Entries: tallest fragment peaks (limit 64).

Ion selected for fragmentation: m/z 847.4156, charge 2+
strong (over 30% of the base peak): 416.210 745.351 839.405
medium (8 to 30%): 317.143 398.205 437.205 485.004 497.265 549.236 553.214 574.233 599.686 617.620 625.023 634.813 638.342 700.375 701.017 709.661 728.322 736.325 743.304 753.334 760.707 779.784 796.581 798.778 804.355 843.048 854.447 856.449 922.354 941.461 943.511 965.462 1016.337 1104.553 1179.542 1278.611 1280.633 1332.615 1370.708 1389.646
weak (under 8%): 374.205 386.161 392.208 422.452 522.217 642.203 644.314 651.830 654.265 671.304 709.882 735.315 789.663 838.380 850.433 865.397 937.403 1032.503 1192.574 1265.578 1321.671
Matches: {"SVTSQSYSPLEVPDGK": "fairly high, 90%"}
Modifications: none
Chemical formula: C73H116N18O28
Calculated mass: 1692.8206 Da
Matched intensity: 31%
Bond coverage: 6 of 15
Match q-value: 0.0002
Stretches of unproven order: S1-S6, P9-L10, P13-K16
Fragment annotation:
internal-TSQ	317.143
y4	416.210
y5-H2O	497.265
y6	644.314
y14-H2O 2+	745.351
b7	753.334
y8	854.447
y10	1104.553
b11	1179.542
b12	1278.611
y13-NH3	1389.646

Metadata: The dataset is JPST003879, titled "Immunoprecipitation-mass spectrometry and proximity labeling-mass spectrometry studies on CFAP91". Biological source: Mus musculus. Recorded for this sample: method: nanoLC-MS/MS, timsTOF Pro. Proteins were subjected to digestion with trypsin.